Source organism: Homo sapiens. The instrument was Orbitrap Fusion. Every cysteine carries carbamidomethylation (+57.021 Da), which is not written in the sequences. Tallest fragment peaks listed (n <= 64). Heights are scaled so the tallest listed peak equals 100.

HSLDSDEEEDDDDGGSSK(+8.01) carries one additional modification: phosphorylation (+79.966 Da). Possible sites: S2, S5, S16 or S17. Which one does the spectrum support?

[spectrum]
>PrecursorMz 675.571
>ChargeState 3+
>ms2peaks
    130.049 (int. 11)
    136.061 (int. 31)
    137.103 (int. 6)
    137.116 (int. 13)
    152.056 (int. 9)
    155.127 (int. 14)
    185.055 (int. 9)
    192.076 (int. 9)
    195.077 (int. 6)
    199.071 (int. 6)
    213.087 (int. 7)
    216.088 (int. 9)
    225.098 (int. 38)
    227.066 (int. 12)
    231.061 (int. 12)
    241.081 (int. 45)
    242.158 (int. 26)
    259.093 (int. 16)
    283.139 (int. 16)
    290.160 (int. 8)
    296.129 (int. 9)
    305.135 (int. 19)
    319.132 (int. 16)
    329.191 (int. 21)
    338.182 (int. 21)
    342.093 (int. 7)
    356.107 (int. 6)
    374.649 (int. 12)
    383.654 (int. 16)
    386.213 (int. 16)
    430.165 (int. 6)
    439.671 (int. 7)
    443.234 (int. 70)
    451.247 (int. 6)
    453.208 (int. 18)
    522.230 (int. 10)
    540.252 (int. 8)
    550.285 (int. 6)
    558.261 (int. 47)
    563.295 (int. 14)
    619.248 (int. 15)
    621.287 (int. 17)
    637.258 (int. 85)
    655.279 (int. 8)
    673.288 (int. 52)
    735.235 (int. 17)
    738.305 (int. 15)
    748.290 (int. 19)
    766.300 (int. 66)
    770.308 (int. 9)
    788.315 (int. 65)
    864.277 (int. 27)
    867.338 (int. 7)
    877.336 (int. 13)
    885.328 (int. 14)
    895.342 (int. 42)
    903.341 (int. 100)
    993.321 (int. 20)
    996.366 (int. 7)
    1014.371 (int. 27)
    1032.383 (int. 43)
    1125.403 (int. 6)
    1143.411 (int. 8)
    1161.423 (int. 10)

Modified at S5: HSLDS(+79.97)DEEEDDDDGGSSK(+8.01). The ions b2 at 225.098, b3 at 338.182 and b4 at 453.208 fit S5 and not S2. A modification at S5 accounts for y5 at 443.234, y8 at 788.315 and y9 at 903.341, whereas one at S16 does not. S5 accounts for y5 at 443.234, y8 at 788.315 and y9 at 903.341, which S17 cannot do.

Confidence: 0.99
Peak labels:
ion	m/z
y1 +K(+8.01)	155.127
y2 +S	242.158
y3 +S	329.191
y4 +G	386.213
y5 +G	443.234
y6 +D	558.261
y7 +D	673.288
y8 +D	788.315
y9 +D	903.341
y10 +E	1032.383
y11 +E	1161.423
b2 +HS	225.098
b3 +L	338.182
b4 +D	453.208
b6 +S(+79.97)D	735.235
b7 +E	864.277
b8 +E	993.321
y1-H2O	137.116
y6-H2O	540.252
y7-H2O	655.279
y8-H2O	770.308
y9-H2O	885.328
y10-H2O	1014.371
y11-H2O	1143.411
b5-H3PO4	522.230
b6-H3PO4	637.258
b6-H3PO4 2+	319.132
b7-H3PO4	766.300
b7-H3PO4 2+	383.654
b8-H3PO4	895.342
DD internal	231.061
EE-H2O internal	241.081
EE internal	259.093